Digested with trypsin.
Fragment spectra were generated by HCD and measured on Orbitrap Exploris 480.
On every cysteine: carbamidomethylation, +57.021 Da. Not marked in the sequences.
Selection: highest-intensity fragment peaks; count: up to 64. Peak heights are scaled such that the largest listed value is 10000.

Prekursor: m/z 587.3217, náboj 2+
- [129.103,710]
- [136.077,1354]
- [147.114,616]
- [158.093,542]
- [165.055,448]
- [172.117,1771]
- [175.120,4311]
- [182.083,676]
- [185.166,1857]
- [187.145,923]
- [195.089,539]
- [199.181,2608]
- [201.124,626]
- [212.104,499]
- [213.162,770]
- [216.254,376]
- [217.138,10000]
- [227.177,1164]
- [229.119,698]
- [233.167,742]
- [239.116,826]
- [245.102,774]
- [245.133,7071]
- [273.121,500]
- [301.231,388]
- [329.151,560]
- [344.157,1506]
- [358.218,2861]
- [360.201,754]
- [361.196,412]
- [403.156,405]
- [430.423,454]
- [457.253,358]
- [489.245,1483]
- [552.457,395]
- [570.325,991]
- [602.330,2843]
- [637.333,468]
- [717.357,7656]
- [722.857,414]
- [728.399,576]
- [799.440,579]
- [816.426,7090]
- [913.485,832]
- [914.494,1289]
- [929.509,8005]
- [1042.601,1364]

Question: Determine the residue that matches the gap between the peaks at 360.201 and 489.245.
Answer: The peaks are 129.044 apart, matching glutamate (E) with residue mass 129.043.

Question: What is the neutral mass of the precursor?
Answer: A neutral mass of 1172.629 Da follows from (m/z − 1.00728) × 2.

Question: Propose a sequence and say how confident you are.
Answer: MLLVDLEQGR, probability 0.99

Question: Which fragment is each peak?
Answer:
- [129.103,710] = ?
- [136.077,1354] = ?
- [147.114,616] = ?
- [158.093,542] = y1-NH3
- [165.055,448] = ?
- [172.117,1771] = ?
- [175.120,4311] = y1
- [182.083,676] = ?
- [185.166,1857] = int. LV-CO
- [187.145,923] = ?
- [195.089,539] = ?
- [199.181,2608] = int. LL-CO
- [201.124,626] = int. DL-CO
- [212.104,499] = ?
- [213.162,770] = int. LV
- [216.254,376] = ?
- [217.138,10000] = a2
- [227.177,1164] = int. LL
- [229.119,698] = int. DL
- [233.167,742] = ?
- [239.116,826] = ?
- [245.102,774] = ?
- [245.133,7071] = b2
- [273.121,500] = ?
- [301.231,388] = ?
- [329.151,560] = ?
- [344.157,1506] = ?
- [358.218,2861] = b3
- [360.201,754] = y3
- [361.196,412] = ?
- [403.156,405] = ?
- [430.423,454] = ?
- [457.253,358] = ?
- [489.245,1483] = y4
- [552.457,395] = ?
- [570.325,991] = ?
- [602.330,2843] = y5
- [637.333,468] = ?
- [717.357,7656] = y6
- [722.857,414] = ?
- [728.399,576] = ?
- [799.440,579] = ?
- [816.426,7090] = y7
- [913.485,832] = ?
- [914.494,1289] = ?
- [929.509,8005] = y8
- [1042.601,1364] = y9